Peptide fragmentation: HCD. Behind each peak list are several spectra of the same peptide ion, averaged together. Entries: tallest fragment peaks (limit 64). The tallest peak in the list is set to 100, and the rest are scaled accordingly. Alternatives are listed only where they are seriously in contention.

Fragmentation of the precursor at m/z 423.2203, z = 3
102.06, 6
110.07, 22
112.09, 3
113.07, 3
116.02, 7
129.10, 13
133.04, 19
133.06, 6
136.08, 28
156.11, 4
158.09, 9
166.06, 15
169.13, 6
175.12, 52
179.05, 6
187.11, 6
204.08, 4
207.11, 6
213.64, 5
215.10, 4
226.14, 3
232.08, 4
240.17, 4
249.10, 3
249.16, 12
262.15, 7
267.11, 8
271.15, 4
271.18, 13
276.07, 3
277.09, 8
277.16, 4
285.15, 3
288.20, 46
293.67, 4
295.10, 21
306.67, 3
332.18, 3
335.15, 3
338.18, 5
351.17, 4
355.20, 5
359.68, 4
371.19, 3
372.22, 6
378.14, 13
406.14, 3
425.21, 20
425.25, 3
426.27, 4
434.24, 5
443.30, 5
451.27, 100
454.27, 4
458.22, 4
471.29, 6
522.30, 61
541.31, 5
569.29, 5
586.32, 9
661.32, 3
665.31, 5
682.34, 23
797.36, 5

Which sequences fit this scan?
KKDVDC[Carbamidomethyl]AYLR
Probability correct: 0.99

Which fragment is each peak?
451.27 y3+
522.30 y4+
175.12 y1+
288.20 y2+
136.08 immonium Y
682.34 y5+
133.04 immonium C(cam)
271.18 y2-NH3+
129.10 b2++
249.16 YL-CO internal
586.32 b5+
158.09 y1-NH3+
471.29 b4+
187.11 DV-CO internal
372.22 b3+
665.31 y5-NH3+
355.20 b3-NH3+
569.29 b5-NH3+
797.36 y6+
443.30 a4+
434.24 y3-NH3+
204.08 C[Carbamidomethyl]A-CO internal
458.22 KDVD internal
293.67 b5++
215.10 DV internal
454.27 b4-NH3+
277.16 YL internal
240.17 b2-NH3+
232.08 C[Carbamidomethyl]A internal
226.14 y3++
276.07 DC[Carbamidomethyl] internal
285.15 b5-NH3++
112.09 immonium R-NH3

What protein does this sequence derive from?
Keratin, type II cuticular Hb3 (KRT83, P78385), residues 217 to 226; it is shared, with other genes numbering 4.

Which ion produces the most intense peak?
m/z 451.27 is assigned as y3+, that is, the last 3 residues (YLR), charge 1+.

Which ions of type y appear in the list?
y1, y2, y3, y4, y5 and y6.

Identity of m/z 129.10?
Peak m/z 129.10 -> b2++: the first 2 residues (KK), charge 2+.